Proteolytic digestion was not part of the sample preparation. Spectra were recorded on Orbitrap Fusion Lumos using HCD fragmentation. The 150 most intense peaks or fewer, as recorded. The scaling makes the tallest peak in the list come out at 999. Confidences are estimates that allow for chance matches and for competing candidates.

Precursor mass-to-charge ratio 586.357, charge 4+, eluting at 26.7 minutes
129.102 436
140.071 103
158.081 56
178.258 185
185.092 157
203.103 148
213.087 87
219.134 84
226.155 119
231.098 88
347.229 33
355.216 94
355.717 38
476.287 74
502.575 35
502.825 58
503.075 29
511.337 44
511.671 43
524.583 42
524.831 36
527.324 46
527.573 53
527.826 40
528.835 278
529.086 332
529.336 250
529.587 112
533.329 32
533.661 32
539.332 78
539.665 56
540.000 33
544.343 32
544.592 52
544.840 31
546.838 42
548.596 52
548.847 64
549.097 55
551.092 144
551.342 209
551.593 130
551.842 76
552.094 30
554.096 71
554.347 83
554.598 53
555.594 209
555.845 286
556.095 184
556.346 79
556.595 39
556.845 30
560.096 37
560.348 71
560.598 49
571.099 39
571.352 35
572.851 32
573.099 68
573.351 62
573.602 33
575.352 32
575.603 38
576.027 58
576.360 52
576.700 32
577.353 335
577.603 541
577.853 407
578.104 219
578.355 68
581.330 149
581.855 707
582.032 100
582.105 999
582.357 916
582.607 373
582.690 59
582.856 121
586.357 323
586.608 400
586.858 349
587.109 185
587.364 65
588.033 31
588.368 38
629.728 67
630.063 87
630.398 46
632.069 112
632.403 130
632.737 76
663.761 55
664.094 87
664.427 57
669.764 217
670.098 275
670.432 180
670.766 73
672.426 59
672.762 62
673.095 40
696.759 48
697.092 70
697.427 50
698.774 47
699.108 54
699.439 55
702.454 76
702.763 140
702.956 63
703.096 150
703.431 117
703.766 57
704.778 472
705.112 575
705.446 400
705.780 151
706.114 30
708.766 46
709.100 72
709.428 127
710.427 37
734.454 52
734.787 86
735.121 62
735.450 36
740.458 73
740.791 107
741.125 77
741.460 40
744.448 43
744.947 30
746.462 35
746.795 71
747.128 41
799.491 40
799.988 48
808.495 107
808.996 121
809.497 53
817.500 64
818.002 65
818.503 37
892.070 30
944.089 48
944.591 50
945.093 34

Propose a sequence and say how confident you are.
ETPKKKKKRFSFKKSFKLS (99%)

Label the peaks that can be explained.
203.103 = a2, 213.087 = b2-H2O, 219.134 = y2, 231.098 = b2, 347.229 = y3, 355.216 = y6++, 355.717 = y6++ 13C, 476.287 = y4-H2O, 528.835 = y17++++, 529.086 = y17++++ 13C, 529.336 = y17++++ 13C2, 529.587 = y17++++ 13C3, 554.096 = y18++++, 554.347 = y18++++ 13C, 554.598 = y18++++ 13C2, 581.330 = y5, 581.855 = precursor-H2O++++, 582.105 = precursor-NH3++++, 582.357 = precursor-NH3++++ 13C, 582.607 = precursor-NH3++++ 13C2, 582.856 = precursor-NH3++++ 13C3, 586.357 = precursor++++, 586.608 = precursor++++ 13C, 586.858 = precursor++++ 13C2, 587.109 = precursor++++ 13C3, 588.033 = b14+++, 588.368 = b14+++ 13C, 629.728 = y15+++, 630.063 = y15+++ 13C, 630.398 = y15+++ 13C2, 672.426 = y16+++, 672.762 = y16+++ 13C, 673.095 = y16+++ 13C2, 704.778 = y17+++, 705.112 = y17+++ 13C, 705.446 = y17+++ 13C2, 705.780 = y17+++ 13C3, 708.766 = b17+++, 709.100 = b17+++ 13C, 709.428 = y6, 710.427 = y6 13C, 744.448 = b12-H2O++, 744.947 = b12-H2O++ 13C, 746.462 = b18+++, 746.795 = b18+++ 13C, 747.128 = b18+++ 13C2, 808.495 = b13-H2O++, 808.996 = b13-H2O++ 13C, 809.497 = b13-H2O++ 13C2, 817.500 = b13++, 818.002 = b13++ 13C, 818.503 = b13++ 13C2, 944.089 = y15++, 944.591 = y15++ 13C, 945.093 = y15++ 13C2